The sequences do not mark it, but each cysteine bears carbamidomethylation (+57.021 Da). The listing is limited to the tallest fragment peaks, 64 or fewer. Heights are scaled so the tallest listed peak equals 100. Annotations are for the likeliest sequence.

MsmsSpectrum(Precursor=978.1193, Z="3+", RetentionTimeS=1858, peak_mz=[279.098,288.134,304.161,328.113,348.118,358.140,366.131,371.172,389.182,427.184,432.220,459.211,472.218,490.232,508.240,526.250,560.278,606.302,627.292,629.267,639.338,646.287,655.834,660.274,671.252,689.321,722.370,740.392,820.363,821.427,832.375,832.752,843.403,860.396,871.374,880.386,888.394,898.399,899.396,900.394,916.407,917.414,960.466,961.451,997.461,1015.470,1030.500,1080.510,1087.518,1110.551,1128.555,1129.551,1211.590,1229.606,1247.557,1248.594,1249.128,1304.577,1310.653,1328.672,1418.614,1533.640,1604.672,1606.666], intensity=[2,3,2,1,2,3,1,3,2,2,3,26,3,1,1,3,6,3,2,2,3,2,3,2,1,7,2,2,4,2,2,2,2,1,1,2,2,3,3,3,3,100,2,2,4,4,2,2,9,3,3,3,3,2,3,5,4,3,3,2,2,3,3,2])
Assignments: {"304.16": "y(2) +ER", "432.22": "y(3) +Q", "560.28": "y(4) +Q", "689.32": "y(5) +E", "820.36": "y(6) +M", "917.41": "y(7) +P", "459.21": "y(7)(2+)", "1030.50": "y(8) +I", "1087.52": "y(9) +G", "1247.56": "y(10) +C", "1304.58": "y(11) +G", "1418.61": "y(12) +N", "1533.64": "y(13) +D", "1604.67": "y(14) +A", "288.13": "b(2) +WT", "389.18": "b(3) +T", "490.23": "b(4) +T", "916.41": "b(8)", "1015.47": "b(9) +V", "1128.56": "b(10) +L", "1229.61": "b(11) +T", "1328.67": "b(12) +V", "899.40": "y(7)-H2O", "900.39": "y(7)-NH3", "371.17": "b(3)-H2O", "472.22": "b(4)-H2O", "898.40": "b(8)-H2O", "997.46": "b(9)-H2O", "1110.55": "b(10)-H2O", "1211.59": "b(11)-H2O", "1310.65": "b(12)-H2O", "328.11": "internal PDD", "427.18": "internal PDDV", "526.25": "internal PDDVV", "639.34": "internal PDDVVL", "1129.55": "b(10) iso1"}
First choice: WTTTPDDVVLTVADNGCGIPMEQQER
Posterior probability: 0.98
Modified residues: only the fixed ones | Chemical formula: C123H194N34O45S2 | Calculated monoisotopic mass: 2931.3379 Da | Precursor error: -0.6 ppm | Matched intensity: 80% | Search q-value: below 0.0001 | From protein: histidine kinase (asgA476, Q50853) | Measured neutral mass: 2931.336 Da | Stretches of unproven order: W1-T2, P5-V8, E25-R26

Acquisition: Taxonomy: Myxococcus xanthus. Recorded for this sample: material: cells; treatment: biotin 100 µM and cephalexin 35 µg/ml; time: 4 h; medium: 1% CTT liquid medium; extract: streptavidin enrichment of biotinylated proteins, on-bead tryptic digest. Cleaved with trypsin. Spectra were recorded on Orbitrap Exploris 480 using HCD fragmentation.